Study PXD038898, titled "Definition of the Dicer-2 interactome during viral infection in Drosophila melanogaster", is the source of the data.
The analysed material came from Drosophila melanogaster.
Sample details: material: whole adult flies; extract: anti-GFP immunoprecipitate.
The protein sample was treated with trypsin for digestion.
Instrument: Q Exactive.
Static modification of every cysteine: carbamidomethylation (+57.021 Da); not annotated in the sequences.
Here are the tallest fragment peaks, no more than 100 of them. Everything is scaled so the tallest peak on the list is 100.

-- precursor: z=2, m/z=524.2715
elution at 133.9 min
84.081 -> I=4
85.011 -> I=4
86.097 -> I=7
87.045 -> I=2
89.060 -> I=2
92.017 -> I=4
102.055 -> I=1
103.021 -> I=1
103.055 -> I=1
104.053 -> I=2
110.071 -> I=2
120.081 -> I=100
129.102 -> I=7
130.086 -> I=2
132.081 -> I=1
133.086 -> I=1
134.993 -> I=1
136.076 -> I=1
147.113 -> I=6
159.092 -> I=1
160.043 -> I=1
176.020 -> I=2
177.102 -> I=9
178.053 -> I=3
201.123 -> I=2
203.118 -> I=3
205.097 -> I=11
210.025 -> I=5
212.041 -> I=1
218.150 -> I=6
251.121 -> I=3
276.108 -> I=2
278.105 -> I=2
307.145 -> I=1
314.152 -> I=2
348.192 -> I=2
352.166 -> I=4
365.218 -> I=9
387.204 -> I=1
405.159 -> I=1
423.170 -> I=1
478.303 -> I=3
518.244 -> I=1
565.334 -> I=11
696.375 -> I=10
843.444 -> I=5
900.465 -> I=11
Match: FGFMSIFAK - very high
Mods: none
Molecular formula: C52H74N10O11S
Precursor mass error: +2.4 ppm
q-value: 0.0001
Species: Drosophila melanogaster
Observed mass: 1046.528 Da
Fragment matches: 147.113 y1; 218.150 y2; 365.218 y3; 478.303 y4; 565.334 y5; 696.375 y6; 843.444 y7; 900.465 y8; 205.097 b2; 352.166 b3; 129.102 y1-H2O; 130.086 y1-NH3; 201.123 y2-NH3; 348.192 y3-NH3; 177.102 a2; 423.170 int(GFMS); 84.081 Imm-K-NH3; 86.097 Imm-L/I; 104.053 Imm-M; 120.081 Imm-F